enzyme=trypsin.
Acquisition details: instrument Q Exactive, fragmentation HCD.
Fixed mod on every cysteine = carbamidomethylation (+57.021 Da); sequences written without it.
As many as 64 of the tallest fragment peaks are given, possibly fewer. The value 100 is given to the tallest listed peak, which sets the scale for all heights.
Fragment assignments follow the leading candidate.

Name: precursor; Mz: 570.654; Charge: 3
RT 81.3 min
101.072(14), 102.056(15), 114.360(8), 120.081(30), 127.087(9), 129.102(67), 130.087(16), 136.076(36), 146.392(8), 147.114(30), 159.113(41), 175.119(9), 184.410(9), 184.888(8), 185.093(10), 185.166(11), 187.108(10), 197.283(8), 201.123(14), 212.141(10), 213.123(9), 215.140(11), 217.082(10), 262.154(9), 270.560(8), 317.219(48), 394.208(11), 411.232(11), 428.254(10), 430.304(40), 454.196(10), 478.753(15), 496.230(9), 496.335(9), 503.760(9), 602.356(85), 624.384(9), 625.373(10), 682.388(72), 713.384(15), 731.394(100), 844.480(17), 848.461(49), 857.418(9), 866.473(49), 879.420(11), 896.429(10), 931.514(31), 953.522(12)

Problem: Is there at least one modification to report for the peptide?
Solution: No, nothing to report.

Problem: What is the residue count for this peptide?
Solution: Peptide length = 17 residues.

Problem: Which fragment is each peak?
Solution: 101.072 -> Q immonium, 102.056 -> E immonium, 129.102 -> y1-H2O, 130.087 -> y1-NH3, 147.114 -> y1, 159.113 -> y3(2+), 185.093 -> internal PS, 201.123 -> internal SL, 215.140 -> internal IT, 317.219 -> y3, 394.208 -> b4-NH3, 411.232 -> b4, 430.304 -> y4, 602.356 -> y6, 625.373 -> b6, 682.388 -> b7, 713.384 -> y7-H2O, 731.394 -> y7, 844.480 -> y8, 848.461 -> b9-H2O, 866.473 -> b9, 931.514 -> y9

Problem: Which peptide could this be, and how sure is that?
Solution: KGPQITGPSLEGDLGLK, 99%

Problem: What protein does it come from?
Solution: Neuroblast differentiation-associated protein AHNAK (AHNAK, Q09666), residues 371 to 387.